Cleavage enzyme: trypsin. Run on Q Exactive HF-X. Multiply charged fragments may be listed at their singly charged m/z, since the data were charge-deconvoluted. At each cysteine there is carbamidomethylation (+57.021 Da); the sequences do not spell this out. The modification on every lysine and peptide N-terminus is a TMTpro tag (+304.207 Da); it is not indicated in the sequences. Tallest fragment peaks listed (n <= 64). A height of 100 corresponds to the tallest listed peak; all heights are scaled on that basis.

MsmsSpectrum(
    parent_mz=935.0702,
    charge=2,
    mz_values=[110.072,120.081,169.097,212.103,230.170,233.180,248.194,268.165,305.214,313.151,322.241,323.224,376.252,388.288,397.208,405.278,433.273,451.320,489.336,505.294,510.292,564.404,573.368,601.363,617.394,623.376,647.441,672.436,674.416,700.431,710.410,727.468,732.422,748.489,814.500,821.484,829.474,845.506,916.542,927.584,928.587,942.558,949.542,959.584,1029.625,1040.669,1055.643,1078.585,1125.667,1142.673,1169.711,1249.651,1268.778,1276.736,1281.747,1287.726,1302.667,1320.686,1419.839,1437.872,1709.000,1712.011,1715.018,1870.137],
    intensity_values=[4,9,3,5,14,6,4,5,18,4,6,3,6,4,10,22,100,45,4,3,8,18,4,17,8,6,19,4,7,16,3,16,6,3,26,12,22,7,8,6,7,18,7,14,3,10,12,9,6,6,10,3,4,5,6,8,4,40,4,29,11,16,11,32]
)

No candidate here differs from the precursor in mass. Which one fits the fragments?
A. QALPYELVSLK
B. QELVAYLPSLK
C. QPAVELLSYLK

C, which is QPAVELLSYLK. How many b and y ions match? 4 for A, 5 for B and 15 for C.

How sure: secure
Assignments:
m/z 433.27: b1
m/z 451.32: y1
m/z 814.50: y4
m/z 405.28: a1
m/z 829.47: b5
m/z 564.40: y2
m/z 942.56: b6
m/z 305.21: cleaved tag
m/z 601.36: b3
m/z 700.43: b4
m/z 727.47: y3
m/z 1055.64: b7
m/z 1169.71: y7
m/z 397.21: internal PAVE
m/z 1040.67: y6
m/z 510.29: internal PAVEL
m/z 1287.73: b9-H2O
m/z 928.59: y5 iso1
m/z 927.58: y5
m/z 1142.67: b8
m/z 623.38: internal PAVELL
m/z 268.17: internal PAV
m/z 1419.84: y10-NH3
m/z 672.44: a4
m/z 1268.78: y8
m/z 573.37: a3
m/z 169.10: internal PA